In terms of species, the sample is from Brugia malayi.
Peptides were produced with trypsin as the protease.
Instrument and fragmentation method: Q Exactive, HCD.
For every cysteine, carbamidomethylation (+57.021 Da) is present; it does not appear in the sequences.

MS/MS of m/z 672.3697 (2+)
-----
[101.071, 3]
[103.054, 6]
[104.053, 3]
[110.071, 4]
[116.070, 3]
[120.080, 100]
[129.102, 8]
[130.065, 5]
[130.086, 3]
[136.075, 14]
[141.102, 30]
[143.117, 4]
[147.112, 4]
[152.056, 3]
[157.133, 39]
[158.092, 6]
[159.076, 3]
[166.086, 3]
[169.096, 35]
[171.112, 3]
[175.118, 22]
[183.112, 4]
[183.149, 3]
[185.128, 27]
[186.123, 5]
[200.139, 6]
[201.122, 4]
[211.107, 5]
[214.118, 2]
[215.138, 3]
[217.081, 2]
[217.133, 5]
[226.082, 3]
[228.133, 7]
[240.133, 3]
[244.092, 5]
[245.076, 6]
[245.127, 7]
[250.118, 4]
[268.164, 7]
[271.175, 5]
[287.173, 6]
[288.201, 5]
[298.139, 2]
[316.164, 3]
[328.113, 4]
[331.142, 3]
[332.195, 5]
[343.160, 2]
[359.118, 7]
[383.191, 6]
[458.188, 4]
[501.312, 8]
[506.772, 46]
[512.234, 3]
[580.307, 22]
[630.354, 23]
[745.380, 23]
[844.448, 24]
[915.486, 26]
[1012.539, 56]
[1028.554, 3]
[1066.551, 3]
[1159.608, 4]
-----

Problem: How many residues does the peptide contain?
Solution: 12 residues.

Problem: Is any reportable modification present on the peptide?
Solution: No, there is none to report.

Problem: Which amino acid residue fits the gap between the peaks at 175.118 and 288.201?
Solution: A residue mass of 113.084, that of leucine or isoleucine (L/I), matches the observed gap of 113.083.

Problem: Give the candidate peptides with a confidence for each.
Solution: ALFPAVDENVLR (0.99)

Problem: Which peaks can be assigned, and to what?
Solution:
- immonium F, 120.080
- internal-PA-CO, 141.102
- internal-AV-CO, 143.117
- a2, 157.133
- y1-NH3, 158.092
- internal-PA, 169.096
- internal-AV, 171.112
- y1, 175.118
- b2, 185.128
- internal-NV-CO, 186.123
- internal-NV, 214.118
- internal-DE-CO, 217.081
- internal-FP-CO, 217.133
- internal-EN-H2O, 226.082
- internal-EN, 244.092
- internal-DE, 245.076
- internal-FP, 245.127
- internal-PAV, 268.164
- y2-NH3, 271.175
- y2, 288.201
- internal-FPA, 316.164
- b3, 332.195
- internal-ENV, 343.160
- internal-DEN, 359.118
- internal-PAVD, 383.191
- internal-VDEN, 458.188
- y4, 501.312
- y9++, 506.772
- internal-PAVDE, 512.234
- y10++, 580.307
- y5, 630.354
- y6, 745.380
- y7, 844.448
- y8, 915.486
- y9, 1012.539
- y10, 1159.608

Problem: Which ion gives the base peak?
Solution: m/z 120.080 is assigned as immonium F, that is, the immonium ion of phenylalanine.

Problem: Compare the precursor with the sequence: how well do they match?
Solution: The m/z calculates to 672.3695, so the error is +0.3 ppm.

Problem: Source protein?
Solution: DNA topoisomerase 2 (Bm5019, A0A0J9XU95), residues 866 to 877.

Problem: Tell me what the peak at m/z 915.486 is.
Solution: That's y8 at m/z 915.486, in other words the last 8 residues (AVDENVLR), charge 1+.